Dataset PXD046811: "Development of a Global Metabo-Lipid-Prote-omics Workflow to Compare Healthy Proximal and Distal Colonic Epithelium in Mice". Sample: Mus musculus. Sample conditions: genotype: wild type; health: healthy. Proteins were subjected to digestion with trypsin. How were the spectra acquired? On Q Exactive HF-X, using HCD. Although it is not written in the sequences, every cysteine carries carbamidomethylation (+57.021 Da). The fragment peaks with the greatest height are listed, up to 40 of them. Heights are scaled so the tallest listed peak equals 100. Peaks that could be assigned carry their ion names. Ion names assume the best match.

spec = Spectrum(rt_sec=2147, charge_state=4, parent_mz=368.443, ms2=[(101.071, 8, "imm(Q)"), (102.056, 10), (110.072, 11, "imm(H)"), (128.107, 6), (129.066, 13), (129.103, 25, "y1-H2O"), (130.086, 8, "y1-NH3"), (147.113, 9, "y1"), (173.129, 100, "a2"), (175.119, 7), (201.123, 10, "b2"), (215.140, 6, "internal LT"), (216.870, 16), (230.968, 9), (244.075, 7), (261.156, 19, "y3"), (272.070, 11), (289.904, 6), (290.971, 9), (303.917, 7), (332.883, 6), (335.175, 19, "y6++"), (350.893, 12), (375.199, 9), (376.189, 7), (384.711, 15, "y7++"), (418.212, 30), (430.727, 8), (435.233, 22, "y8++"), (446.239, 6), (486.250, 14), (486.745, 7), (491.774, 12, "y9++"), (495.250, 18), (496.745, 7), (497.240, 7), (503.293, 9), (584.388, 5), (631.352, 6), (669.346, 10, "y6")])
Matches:
- SIQCLTVHRN(+0.98)GGK | high, 90%
Monoisotopic mass: 1469.7409 Da
From protein: WD repeat-containing protein 1 (Wdr1, O88342)
Location: 322-334